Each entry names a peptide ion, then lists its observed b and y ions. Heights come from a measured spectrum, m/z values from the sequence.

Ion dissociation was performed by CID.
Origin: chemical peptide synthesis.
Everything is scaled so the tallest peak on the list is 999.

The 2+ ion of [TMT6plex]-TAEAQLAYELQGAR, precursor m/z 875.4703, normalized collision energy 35
(303.178 130) y3
(331.218 240) b1
(402.255 260) b2
(431.236 70) y4
(531.298 889) b3
(544.320 659) y5
(574.807 60) y10^2
(602.335 390) b4
(673.363 200) y6
(730.393 999) b5
(836.426 500) y7
(843.477 739) b6
(907.463 719) y8
(914.514 799) b7
(1020.547 609) y9
(1077.578 290) b8
(1148.606 480) y10
(1206.620 619) b9
(1219.643 959) y11
(1319.704 160) b10
(1348.686 360) y12
(1419.723 490) y13
(1447.763 90) b11
(1504.785 50) b12
(1575.822 110) b13

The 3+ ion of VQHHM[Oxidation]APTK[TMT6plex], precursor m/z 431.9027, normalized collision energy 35
(228.134 119) b2
(239.165 34) y2^2
(287.692 982) y3^2
(323.210 119) y4^2
(325.147 186) b5^2
(360.666 999) b6^2
(365.193 102) b3
(376.276 288) y1
(396.728 237) y5^2
(409.192 288) b7^2
(459.716 102) b8^2
(465.257 220) y6^2
(477.323 288) y2
(502.252 186) b4
(533.787 830) y7^2
(574.376 880) y3
(597.816 119) y8^2
(645.413 85) y4
(649.287 68) b5
(720.325 372) b6
(792.449 34) y5

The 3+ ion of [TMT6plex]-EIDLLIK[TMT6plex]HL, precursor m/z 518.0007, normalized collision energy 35
(269.161 132) y2
(313.713 60) y3^2
(359.213 36) b1
(370.255 108) y4^2
(426.797 24) y5^2
(472.297 36) b2
(483.339 481) y6^2
(587.324 313) b3
(597.395 24) y8^2
(626.419 132) y3
(642.421 999) b7^2
(700.408 144) b4
(710.950 72) b8^2
(739.503 60) y4
(813.492 132) b5
(926.576 24) b6

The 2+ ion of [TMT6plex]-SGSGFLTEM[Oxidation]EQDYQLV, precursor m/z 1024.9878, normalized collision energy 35
(665.346 400) b5
(765.378 100) y6
(778.430 999) b6
(879.477 600) b7
(894.420 100) y7
(1008.520 600) b8
(1041.456 200) y8
(1155.555 300) b9
(1170.498 200) y9
(1271.546 300) y10
(1284.598 200) b10
(1412.656 300) b11
(1527.683 200) b12
(1690.747 400) b13

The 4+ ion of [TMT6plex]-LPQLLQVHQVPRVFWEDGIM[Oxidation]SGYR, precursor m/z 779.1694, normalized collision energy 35
(343.254 158) b1
(457.705 53) y8^2
(482.236 105) y4
(547.005 53) b12^3
(568.366 315) b3
(579.863 315) b8^2
(629.271 315) y5
(643.893 473) b9^2
(681.450 736) b4
(691.077 210) b15^3
(693.427 158) b10^2
(698.339 579) y17^3
(731.362 210) y18^3
(734.091 368) b16^3
(738.335 53) y12^2
(742.355 105) y6
(772.434 210) b17^3
(791.441 263) b18^3
(794.534 263) b5
(799.377 473) y7
(811.743 105) y20^3
(820.004 105) b12^2
(829.135 158) b19^3
(849.437 105) y21^3
(864.912 158) y14^2
(869.538 53) b13^2
(878.147 158) b20^3
(892.123 53) y22^3
(907.158 53) b21^3
(914.404 368) y8
(922.592 368) b6
(924.474 526) y23^3
(926.165 105) b22^3
(943.072 105) b14^2
(978.475 736) y16^2
(980.519 53) b23^3
(1021.661 421) b7
(1043.446 53) y9
(1047.005 999) y17^2
(1096.539 368) y18^2
(1100.633 53) b16^2
(1158.147 53) b17^2
(1158.720 105) b8
(1160.568 210) y19^2
(1217.110 53) y20^2

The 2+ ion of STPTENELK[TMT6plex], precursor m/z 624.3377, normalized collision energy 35
(376.276 90) y1
(489.360 70) y2
(516.230 20) b5
(530.298 999) y7^2
(618.402 20) y3
(732.445 50) y4
(759.316 20) b7
(861.488 10) y5
(872.400 20) b8
(1059.588 10) y7

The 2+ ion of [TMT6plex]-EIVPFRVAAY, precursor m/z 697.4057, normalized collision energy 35
(253.118 20) y2
(359.213 370) b1
(472.297 440) b2
(486.297 340) b6^2
(535.832 60) b7^2
(571.365 999) b3
(579.325 30) y5
(606.869 270) b9^2
(668.418 20) b4
(726.393 20) y6
(815.486 90) b5
(823.446 649) y7
(922.515 320) y8
(1035.599 360) y9
(1141.693 10) b8

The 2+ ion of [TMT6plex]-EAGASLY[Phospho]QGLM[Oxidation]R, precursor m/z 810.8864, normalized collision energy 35
(322.154 90) y2
(359.213 999) b1
(430.250 599) b2
(432.178 30) y6^2
(435.238 50) y3
(487.271 519) b3
(488.720 90) y7^2
(492.260 170) y4
(532.236 30) y8^2
(558.308 979) b4
(596.265 10) y10^2
(620.318 220) y5
(631.784 50) y11^2
(645.341 549) b5
(758.425 420) b6
(863.348 320) y6
(976.432 270) y7
(1001.454 420) b7
(1063.464 799) y8
(1129.513 440) b8
(1134.501 210) y9
(1186.534 230) b9
(1191.523 460) y10
(1262.560 509) y11
(1299.618 440) b10
(1446.654 360) b11

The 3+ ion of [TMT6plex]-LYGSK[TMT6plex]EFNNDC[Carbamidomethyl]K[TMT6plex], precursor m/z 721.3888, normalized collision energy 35
(343.254 70) b1
(376.276 90) y1
(504.318 50) b5^2
(506.318 100) b2
(513.747 10) y6^2
(536.306 519) y2
(563.339 30) b3
(568.839 310) b6^2
(642.374 120) b7^2
(650.371 50) b4
(651.333 60) y3
(699.395 739) b8^2
(756.417 90) b9^2
(756.898 50) y8^2
(765.376 80) y4
(800.414 30) y9^2
(813.930 999) b10^2
(828.924 250) y10^2
(879.419 120) y5
(893.945 50) b11^2
(910.456 440) y11^2
(1026.488 140) y6
(1136.672 10) b6
(1155.530 20) y7
(1283.740 80) b7
(1397.783 40) b8
(1626.853 30) b10

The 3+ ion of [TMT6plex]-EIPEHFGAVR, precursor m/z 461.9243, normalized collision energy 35
(175.119 70) y1
(274.187 10) y2
(343.690 340) y6^2
(345.224 50) y3
(359.213 70) b1
(402.246 430) y4
(418.229 999) b5^2
(472.297 140) b2
(491.763 120) b6^2
(513.280 40) y9^2
(520.274 40) b7^2
(549.314 579) y5
(555.793 80) b8^2
(569.350 30) b3
(605.327 90) b9^2
(686.373 60) y6
(698.392 360) b4
(835.451 20) b5

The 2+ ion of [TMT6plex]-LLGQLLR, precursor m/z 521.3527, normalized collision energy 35
(175.119 260) y1
(288.203 30) y2
(343.254 330) b1
(401.287 30) y3
(456.338 250) b2
(513.360 90) b3
(529.346 20) y4
(586.367 360) y5
(641.418 769) b4
(699.451 769) y6
(754.502 999) b5
(867.586 599) b6

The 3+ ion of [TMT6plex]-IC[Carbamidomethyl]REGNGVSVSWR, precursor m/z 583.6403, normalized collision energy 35
(175.119 90) y1
(274.153 60) y4^2
(330.197 100) b3^2
(343.254 170) b1
(361.198 40) y2
(394.718 100) b4^2
(395.714 30) y7^2
(423.229 40) b5^2
(448.230 180) y3
(452.735 60) y8^2
(480.250 200) b6^2
(481.246 110) y9^2
(503.285 140) b2
(508.761 210) b7^2
(545.767 70) y10^2
(547.299 200) y4
(558.295 190) b8^2
(601.811 270) b9^2
(623.818 60) y11^2
(634.331 679) y5
(651.345 370) b10^2
(659.386 50) b3
(694.861 999) b11^2
(703.833 350) y12^2
(733.399 120) y6
(788.429 480) b4
(790.421 240) y7
(845.450 70) b5
(904.464 60) y8
(959.493 10) b6
(961.485 100) y9
(1016.514 10) b7
(1090.528 40) y10
(1388.715 10) b11

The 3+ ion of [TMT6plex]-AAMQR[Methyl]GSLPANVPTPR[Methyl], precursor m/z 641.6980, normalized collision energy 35
(189.135 30) y1
(242.648 10) y4^2
(286.187 70) y2
(301.207 80) b1
(372.244 80) b2
(384.722 20) y7^2
(387.235 30) y3
(401.234 140) b5^2
(429.745 40) b6^2
(433.248 50) y8^2
(473.261 170) b7^2
(484.288 490) y4
(489.790 30) y9^2
(503.285 160) b3
(529.803 280) b8^2
(561.817 40) y11^2
(578.329 80) b9^2
(583.356 130) y5
(613.847 270) b10^2
(631.344 250) b4
(670.869 999) b11^2
(697.399 180) y6
(710.905 70) y13^2
(720.403 659) b12^2
(768.436 200) y7
(776.425 60) y14^2
(801.460 400) b5
(811.943 310) y15^2
(819.453 430) b14^2
(858.482 280) b6
(865.489 649) y8
(867.980 140) b15^2
(945.514 30) b7
(978.573 50) y9
(1058.598 90) b8
(1065.605 60) y10
(1122.627 130) y11
(1340.731 10) b11
(1439.799 40) b12

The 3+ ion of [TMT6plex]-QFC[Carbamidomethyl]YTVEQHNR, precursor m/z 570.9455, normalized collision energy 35
(175.119 30) y1
(213.614 30) y3^2
(277.643 20) y4^2
(289.162 200) y2
(342.165 50) y5^2
(358.229 130) b1
(391.699 170) y6^2
(426.221 350) y3
(442.223 230) y7^2
(505.297 330) b2
(523.754 60) y8^2
(554.279 440) y4
(603.770 20) y9^2
(665.328 659) b3
(677.304 20) y10^2
(683.322 999) y5
(711.837 180) b9^2
(768.859 150) b10^2
(782.390 450) y6
(828.391 300) b4
(883.438 220) y7
(929.439 280) b5
(1028.507 120) b6
(1046.501 40) y8
(1157.550 60) b7
(1285.608 50) b8